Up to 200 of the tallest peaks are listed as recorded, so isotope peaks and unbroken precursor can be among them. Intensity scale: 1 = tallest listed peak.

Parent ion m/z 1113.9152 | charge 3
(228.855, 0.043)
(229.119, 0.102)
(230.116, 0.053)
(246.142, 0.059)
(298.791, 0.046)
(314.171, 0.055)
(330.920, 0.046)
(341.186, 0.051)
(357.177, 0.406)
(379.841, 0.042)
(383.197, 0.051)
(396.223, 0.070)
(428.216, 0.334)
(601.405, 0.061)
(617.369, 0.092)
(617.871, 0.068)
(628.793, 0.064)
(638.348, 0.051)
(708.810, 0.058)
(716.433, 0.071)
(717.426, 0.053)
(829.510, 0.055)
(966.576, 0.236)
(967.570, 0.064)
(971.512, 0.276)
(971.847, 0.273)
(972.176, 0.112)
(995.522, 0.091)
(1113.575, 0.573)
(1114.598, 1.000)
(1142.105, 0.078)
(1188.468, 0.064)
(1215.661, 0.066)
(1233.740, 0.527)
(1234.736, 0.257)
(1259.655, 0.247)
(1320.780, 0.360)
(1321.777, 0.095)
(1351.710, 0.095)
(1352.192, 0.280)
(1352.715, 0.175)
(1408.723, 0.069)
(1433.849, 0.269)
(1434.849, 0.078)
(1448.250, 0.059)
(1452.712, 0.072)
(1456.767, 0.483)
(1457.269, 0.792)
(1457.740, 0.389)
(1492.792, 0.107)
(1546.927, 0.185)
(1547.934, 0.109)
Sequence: DLQAPLGQSFSC[Carbamidomethyl]SN[Deamidated]SSIILSPAVHLDLLSLR
P(correct): 90%
Calculated monoisotopic mass: 3338.7180 Da
Precursor error: +1.7 ppm
From protein: Macrosialin (CD68, P34810)
Taxon: Homo sapiens
Precursor neutral mass: 3338.724 Da
Labelled peaks:
601.405	y5
716.433	y6
829.510	y7
966.576	y8
1233.740	y11
617.369	y11 2+
1320.780	y12
1433.849	y13
717.426	y13 2+
1546.927	y14
1142.105	y21 2+
1215.661	y22 2+
1351.710	y25 2+
1456.767	y27 2+
229.119	b2
357.177	b3
428.216	b4
638.348	b6
1448.250	y27-NH3 2+
396.223	internal PLGQ
617.871	y11 2+ iso1
1234.736	y11 iso1
1321.777	y12 iso1
1434.849	y13 iso1
1457.269	y27 2+ iso1
1547.934	y14 iso1

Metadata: Source organism: Homo sapiens. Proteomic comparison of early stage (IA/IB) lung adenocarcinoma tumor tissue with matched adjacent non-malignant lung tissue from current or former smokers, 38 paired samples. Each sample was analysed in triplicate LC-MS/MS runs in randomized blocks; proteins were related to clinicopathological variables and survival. Conditions of this sample: material: lung tissue; clinical group: adjacent non-malignant lung tissue; method: nanoLC-MS/MS, Q Exactive Plus, data-dependent, label-free. The peptides result from digestion with trypsin. The experiment used HCD for fragmentation.